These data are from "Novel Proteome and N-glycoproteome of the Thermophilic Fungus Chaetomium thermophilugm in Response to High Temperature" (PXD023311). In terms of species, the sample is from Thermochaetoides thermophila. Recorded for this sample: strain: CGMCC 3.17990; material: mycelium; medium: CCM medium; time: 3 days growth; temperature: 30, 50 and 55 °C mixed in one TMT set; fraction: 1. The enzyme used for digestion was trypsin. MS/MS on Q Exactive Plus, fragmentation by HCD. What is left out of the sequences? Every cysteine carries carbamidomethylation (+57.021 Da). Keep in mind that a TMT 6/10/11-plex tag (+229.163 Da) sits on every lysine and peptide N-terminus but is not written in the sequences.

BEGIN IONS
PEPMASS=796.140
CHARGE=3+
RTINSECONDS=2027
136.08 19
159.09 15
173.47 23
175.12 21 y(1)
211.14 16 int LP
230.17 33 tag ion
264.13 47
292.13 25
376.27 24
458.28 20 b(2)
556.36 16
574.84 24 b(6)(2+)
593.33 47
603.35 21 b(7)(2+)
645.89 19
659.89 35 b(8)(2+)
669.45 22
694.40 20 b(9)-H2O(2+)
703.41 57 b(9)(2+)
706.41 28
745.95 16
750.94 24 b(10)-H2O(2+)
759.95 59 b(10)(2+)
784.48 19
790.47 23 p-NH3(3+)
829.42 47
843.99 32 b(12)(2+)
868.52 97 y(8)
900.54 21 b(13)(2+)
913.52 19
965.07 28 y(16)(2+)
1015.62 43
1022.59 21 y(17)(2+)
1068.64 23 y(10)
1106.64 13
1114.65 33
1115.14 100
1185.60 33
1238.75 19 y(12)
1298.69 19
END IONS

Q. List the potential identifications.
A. {"IDKFGEGLSLPALLEVAR": "99%"}